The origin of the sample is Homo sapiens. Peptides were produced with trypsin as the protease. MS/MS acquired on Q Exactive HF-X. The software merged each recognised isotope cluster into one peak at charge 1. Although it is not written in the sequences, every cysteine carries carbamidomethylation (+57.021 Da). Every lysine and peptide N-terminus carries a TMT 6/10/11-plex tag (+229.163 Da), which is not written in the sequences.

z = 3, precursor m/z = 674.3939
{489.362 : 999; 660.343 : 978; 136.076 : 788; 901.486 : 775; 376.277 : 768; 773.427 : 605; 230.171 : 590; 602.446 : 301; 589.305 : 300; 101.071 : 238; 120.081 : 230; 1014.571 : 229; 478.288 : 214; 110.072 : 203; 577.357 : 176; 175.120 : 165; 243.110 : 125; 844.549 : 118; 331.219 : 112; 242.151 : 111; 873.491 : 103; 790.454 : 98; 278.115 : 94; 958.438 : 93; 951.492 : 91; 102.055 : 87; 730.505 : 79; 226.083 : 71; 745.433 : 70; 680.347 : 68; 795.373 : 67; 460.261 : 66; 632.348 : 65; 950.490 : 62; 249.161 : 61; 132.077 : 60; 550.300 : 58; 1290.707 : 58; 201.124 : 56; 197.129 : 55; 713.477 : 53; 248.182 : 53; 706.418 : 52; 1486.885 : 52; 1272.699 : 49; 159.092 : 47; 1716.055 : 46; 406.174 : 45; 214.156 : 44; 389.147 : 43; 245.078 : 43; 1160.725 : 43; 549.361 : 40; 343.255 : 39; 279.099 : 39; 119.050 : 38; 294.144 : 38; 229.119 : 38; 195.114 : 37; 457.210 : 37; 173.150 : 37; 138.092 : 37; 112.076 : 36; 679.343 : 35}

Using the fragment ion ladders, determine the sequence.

The 3+ precursor ion, m/z 674.3939, has neutral mass 2020.160 Da.

The y series is read from the C-terminus and starts from water plus a proton (19.018):
y1 376.277: +357.259 = K(+229.16)
y2 489.362: +113.085 = L/I
y3 602.446: +113.084 = L/I
y4 730.505: +128.059 = Q
y5 844.549: +114.044 = N
From the end of the y ladder to the whole peptide (MH+): 1176.62 = a gap of unknown composition

b series read N-terminus first; origin at a proton (1.007):
b1 331.219: +330.212 = T with the terminal +229.16
b2 460.261: +129.042 = E
b3 589.305: +129.044 = E
b4 660.343: +71.038 = A
b5 773.427: +113.084 = L/I
b6 901.486: +128.059 = Q
b7 1014.571: +113.085 = L/I

From b 1014.571, y 844.549 and the neutral mass: 163.05 = Y

The peptide in the match is TEEALQLYNQIIK, at 2020.161 Da by calculation. Telling L from I takes more than these masses.

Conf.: 0.99
Fragment annotation: 101.071 = immonium Q, 102.055 = immonium E, 136.076 = immonium Y, 214.156 = LQ-CO internal, 230.171 = tag ion, 242.151 = LQ internal, 243.110 = NQ internal, 278.115 = YN internal, 331.219 = b1, 376.277 = y1, 406.174 = YNQ internal, 460.261 = b2, 489.362 = y2, 589.305 = b3, 602.446 = y3, 632.348 = a4, 660.343 = b4, 713.477 = y4-NH3, 730.505 = y4, 745.433 = a5, 773.427 = b5, 844.549 = y5, 873.491 = a6, 901.486 = b6, 1014.571 = b7